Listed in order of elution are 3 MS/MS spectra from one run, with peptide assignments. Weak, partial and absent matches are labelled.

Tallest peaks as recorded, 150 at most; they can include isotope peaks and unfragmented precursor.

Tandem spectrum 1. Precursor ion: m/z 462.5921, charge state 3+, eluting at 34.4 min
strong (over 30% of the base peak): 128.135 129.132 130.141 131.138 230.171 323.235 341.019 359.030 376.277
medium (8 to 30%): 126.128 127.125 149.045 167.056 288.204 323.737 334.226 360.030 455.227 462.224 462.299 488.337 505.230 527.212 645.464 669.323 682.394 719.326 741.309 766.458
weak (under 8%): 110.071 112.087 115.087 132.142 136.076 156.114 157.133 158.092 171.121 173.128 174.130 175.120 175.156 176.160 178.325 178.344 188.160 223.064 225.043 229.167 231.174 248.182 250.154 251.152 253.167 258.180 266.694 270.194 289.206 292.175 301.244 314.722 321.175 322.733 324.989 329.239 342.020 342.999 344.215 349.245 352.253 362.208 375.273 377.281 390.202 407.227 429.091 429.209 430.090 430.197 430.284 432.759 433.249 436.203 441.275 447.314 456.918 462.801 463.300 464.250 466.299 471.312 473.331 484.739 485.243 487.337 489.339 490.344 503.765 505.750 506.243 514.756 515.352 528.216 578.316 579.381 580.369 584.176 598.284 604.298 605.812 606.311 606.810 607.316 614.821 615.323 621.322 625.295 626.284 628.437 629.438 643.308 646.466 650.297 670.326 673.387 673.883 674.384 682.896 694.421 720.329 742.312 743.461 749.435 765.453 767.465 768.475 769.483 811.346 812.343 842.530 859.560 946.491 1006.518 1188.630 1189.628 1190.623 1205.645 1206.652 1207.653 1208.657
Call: (+229.16)-C(+57.02)DVDIRK(+229.16) plus a sodium ion in place of a proton (+21.982 Da), site not determined
Match confidence: 0.90
Interpreted peaks:
- immonium R-NH3, 112.087
- tag reporter, 126.128
- tag reporter, 127.125
- tag reporter, 128.135
- tag reporter, 129.132
- tag reporter, 130.141
- tag reporter, 131.138
- tag reporter isotope, 132.142
- whole tag, 230.171
- whole tag isotope, 231.174
- y2-NH3++, 258.180
- y2++, 266.694
- y3-NH3++, 314.722
- y3++, 323.235
- y3++ isotope, 323.737
- a1, 362.208
- y1, 376.277
- y1 isotope, 377.281
- b1, 390.202
- y5++, 430.284
- precursor-NH3+++, 456.918
- b6++, 505.750
- y2-NH3, 515.352
- b2, 527.212
- b2 isotope, 528.216
- a3, 598.284
- b3, 626.284
- y3-NH3, 628.437
- y3-NH3 isotope, 629.438
- y3, 645.464
- y3 isotope, 646.466
- b4, 741.309
- b4 isotope, 742.312
- y4-NH3, 743.461
- y5-NH3, 842.530
- y5, 859.560

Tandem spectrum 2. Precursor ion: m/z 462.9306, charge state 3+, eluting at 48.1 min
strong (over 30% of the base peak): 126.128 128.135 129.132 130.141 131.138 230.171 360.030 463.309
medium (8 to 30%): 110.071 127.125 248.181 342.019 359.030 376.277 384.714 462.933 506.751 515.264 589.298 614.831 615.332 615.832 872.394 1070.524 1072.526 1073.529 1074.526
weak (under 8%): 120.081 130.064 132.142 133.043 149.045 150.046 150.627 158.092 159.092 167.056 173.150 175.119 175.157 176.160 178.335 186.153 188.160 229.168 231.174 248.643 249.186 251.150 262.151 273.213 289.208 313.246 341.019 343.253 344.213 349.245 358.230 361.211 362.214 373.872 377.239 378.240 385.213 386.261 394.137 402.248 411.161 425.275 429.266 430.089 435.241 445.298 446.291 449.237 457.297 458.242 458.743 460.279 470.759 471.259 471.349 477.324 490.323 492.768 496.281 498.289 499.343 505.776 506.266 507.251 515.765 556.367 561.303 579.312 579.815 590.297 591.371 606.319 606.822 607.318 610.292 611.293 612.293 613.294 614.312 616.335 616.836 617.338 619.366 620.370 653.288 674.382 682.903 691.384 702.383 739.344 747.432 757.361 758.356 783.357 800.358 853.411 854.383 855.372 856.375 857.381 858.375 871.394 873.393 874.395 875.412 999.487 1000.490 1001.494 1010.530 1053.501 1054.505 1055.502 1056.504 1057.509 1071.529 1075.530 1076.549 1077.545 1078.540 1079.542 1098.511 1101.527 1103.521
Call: no peptide assigned

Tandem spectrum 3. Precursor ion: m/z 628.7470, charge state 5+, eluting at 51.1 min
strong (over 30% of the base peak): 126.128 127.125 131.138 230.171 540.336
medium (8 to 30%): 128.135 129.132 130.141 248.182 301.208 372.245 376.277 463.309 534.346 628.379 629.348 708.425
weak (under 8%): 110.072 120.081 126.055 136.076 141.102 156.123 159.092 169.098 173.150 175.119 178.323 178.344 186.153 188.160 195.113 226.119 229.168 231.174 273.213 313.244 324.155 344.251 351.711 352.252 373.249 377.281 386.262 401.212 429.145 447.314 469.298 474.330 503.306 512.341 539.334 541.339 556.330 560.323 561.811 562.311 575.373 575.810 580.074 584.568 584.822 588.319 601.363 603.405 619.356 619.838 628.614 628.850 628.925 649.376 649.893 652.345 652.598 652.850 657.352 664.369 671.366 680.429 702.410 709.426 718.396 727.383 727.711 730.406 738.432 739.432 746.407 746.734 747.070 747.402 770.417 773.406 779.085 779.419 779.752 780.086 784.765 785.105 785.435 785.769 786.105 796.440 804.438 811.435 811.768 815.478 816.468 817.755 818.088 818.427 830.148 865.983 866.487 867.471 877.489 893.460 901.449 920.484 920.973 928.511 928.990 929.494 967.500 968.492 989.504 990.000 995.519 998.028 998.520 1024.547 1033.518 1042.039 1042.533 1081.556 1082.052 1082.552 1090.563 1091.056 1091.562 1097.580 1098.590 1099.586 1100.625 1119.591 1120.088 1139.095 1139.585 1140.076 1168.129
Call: (+229.16)-AAPAPAPPPEPERPK(+229.16)EVEFDASK(+229.16) with a sodium ion in place of a proton (+21.982 Da); the site is not settled
Match confidence: 0.90
Interpreted peaks:
- immonium F, 120.081
- tag reporter, 126.128
- tag reporter, 127.125
- tag reporter, 128.135
- tag reporter, 129.132
- tag reporter, 130.141
- tag reporter, 131.138
- whole tag, 230.171
- whole tag isotope, 231.174
- a1, 273.213
- b1, 301.208
- PPE internal, 324.155
- a2, 344.251
- b2, 372.245
- b2 isotope, 373.249
- y1, 376.277
- y1 isotope, 377.281
- y2, 463.309
- b3, 469.298
- a4, 512.341
- y3, 534.346
- b4, 540.336
- b4 isotope, 541.339
- y4, 649.376
- y13+++, 671.366
- a6, 680.429
- b6, 708.425
- b6 isotope, 709.426
- y15+++, 746.734
- y15+++ isotope, 747.070
- y15+++ 2nd isotope, 747.402
- y16+++, 779.085
- y16+++ isotope, 779.419
- y16+++ 2nd isotope, 779.752
- y16+++ 3rd isotope, 780.086
- y5, 796.440
- b14++, 804.438
- y17+++, 811.435
- y17+++ isotope, 811.768
- y19+++, 867.471
- y13-NH3++, 998.028
- y7, 1024.547
- y15++, 1119.591
- y15++ isotope, 1120.088
- y16++, 1168.129

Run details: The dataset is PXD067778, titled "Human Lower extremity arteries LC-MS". The material is from Homo sapiens. Recorded for this sample: material: lower extremity artery. The sample was digested using trypsin. Mass spectrometer: TripleTOF 5600. Fragmentation method: HCD.